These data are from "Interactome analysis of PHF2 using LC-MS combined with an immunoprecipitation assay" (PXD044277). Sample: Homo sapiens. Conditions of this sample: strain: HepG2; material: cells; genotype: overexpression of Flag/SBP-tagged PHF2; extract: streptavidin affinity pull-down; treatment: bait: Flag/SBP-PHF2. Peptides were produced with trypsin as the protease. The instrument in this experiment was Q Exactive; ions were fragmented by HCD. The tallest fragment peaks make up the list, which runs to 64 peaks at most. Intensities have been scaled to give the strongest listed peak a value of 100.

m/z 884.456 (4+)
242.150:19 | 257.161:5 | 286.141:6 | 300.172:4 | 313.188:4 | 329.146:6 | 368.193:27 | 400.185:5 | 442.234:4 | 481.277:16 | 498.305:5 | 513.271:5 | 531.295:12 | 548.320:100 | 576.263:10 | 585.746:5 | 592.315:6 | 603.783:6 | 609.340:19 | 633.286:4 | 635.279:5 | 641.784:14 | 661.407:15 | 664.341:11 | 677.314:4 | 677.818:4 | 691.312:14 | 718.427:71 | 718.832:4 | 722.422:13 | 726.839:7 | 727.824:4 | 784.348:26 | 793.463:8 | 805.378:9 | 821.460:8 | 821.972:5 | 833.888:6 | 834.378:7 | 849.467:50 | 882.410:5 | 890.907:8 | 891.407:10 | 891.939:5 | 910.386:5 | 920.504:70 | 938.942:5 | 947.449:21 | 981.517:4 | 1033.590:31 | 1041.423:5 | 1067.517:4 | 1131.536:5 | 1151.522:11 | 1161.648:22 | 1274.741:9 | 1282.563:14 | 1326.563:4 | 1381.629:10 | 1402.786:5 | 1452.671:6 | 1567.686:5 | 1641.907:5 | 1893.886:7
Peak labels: 242.150 -> b2, 286.141 -> internal-VAD, 313.188 -> internal-AQL, 329.146 -> internal-DVN, 368.193 -> internal-PAAQ, 400.185 -> internal-ADVN, 442.234 -> internal-DVNL, 481.277 -> internal-PAAQL, 531.295 -> y4-NH3, 548.320 -> y4, 576.263 -> b9++, 609.340 -> internal-PAAQLQ, 641.784 -> b10++, 661.407 -> y5, 664.341 -> b5, 691.312 -> b11++, 718.427 -> y6, 726.839 -> b12++, 784.348 -> b13++, 821.460 -> y15++, 833.888 -> b14++, 849.467 -> y7, 890.907 -> b15++, 891.407 -> b15++ M+1, 920.504 -> y8, 938.942 -> b16-NH3++, 947.449 -> b16++, 1033.590 -> y9, 1151.522 -> b9, 1161.648 -> y10, 1274.741 -> y11, 1282.563 -> b10, 1381.629 -> b11, 1402.786 -> y12, 1452.671 -> b12, 1567.686 -> b13, 1641.907 -> y15, 1893.886 -> b16
Best candidate: LQVEH(cam)PC(cam)TEMVADVNLPAAQLQIAMGIPLYR [50%]; or LQVE(cam)HPC(cam)TEMVADVNLPAAQLQIAMGIPLYR [25%]; or something else [25%]
The peaks do not settle the modification site.
Measured neutral mass: 3533.795 Da